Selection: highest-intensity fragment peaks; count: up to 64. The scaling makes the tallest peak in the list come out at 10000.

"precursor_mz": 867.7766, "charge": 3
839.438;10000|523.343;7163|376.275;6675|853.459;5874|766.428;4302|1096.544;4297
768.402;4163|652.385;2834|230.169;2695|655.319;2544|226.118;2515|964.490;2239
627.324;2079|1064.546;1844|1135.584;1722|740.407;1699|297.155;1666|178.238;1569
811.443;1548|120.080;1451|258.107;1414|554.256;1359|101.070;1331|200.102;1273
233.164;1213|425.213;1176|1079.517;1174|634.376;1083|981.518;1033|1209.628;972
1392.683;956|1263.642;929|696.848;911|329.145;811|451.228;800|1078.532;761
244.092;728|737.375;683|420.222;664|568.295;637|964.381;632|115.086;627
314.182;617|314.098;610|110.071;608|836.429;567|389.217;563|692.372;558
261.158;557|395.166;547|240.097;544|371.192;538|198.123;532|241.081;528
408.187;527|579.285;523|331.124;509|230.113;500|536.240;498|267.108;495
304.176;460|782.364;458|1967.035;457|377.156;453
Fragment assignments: 376.275 is y1 | 523.343 is y2 | 652.385 is y3 | 766.428 is y4 | 853.459 is y5 | 981.518 is y6 | 1096.544 is y7 | 1209.628 is y8 | 261.158 is b2 | 389.217 is b3 | 655.319 is b5 | 768.402 is b6 | 839.438 is b7 | 420.222 is b7++ | 1064.546 is b9 | 1135.584 is b10 | 568.295 is b10++ | 1263.642 is b11 | 1392.683 is b12 | 696.848 is b12++ | 634.376 is y3-H2O | 836.429 is y5-NH3 | 964.490 is y6-NH3 | 1078.532 is y7-H2O | 1079.517 is y7-NH3 | 233.164 is a2 | 627.324 is a5 | 740.407 is a6 | 811.443 is a7 | 198.123 is PQ-CO internal | 200.102 is QA internal | 226.118 is PQ internal | 230.113 is QE-CO internal | 240.097 is QE-H2O internal | 244.092 is DQ internal | 258.107 is QE internal | 267.108 is EH internal | 297.155 is APQ internal | 329.145 is AQE internal | 331.124 is DQS internal | 371.192 is LQE internal | 377.156 is QEH-H2O internal | 395.166 is QEH internal | 425.213 is PQAQ internal | 451.228 is EHLA internal | 554.256 is PQAQE internal | 101.070 is immonium Q | 110.071 is immonium H | 120.080 is immonium F | 230.169 is whole tag
Plausible peptides:
1. FLQEHLAPQAQEIDQSNEFK[TMT6plex] - confident, 99%
Elemental formula: C113[13C]4H178N29[15N]O37; Precursor mass error: +0.2 ppm; Explained intensity: 91%; Bonds covered: 16 of 19; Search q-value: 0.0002; Observed mass: 2600.308 Da

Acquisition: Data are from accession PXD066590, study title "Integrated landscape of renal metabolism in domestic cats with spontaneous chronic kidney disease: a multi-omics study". The analysed material came from Felis catus. The sample: material: kidney cortex. Digested with trypsin. The spectra were recorded on Orbitrap Fusion Lumos.